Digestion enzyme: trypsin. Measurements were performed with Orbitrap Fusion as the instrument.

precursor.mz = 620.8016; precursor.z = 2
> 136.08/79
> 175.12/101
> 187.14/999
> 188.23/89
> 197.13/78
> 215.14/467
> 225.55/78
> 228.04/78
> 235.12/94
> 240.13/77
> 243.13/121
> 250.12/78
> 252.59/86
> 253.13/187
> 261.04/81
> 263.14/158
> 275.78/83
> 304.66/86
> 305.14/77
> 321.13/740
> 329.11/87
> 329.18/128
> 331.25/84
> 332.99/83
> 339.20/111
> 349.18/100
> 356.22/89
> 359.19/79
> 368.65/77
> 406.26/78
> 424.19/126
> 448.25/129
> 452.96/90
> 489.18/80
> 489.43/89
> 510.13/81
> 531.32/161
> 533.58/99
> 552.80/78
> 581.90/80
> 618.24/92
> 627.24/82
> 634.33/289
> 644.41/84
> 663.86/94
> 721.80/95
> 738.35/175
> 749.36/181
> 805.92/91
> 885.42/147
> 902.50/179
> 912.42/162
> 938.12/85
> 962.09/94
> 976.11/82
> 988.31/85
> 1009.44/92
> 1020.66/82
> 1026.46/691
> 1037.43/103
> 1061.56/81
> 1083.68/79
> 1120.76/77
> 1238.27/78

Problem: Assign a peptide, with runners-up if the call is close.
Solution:
- TINYDWVSSR (0.99)

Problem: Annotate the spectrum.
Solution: 136.08 (Y immonium), 175.12 (y1), 187.14 (a2), 197.13 (b2-H2O), 215.14 (b2), 329.18 (b3), 349.18 (y3), 448.25 (y4), 634.33 (y5), 749.36 (y6), 912.42 (y7), 1009.44 (y8-NH3), 1026.46 (y8)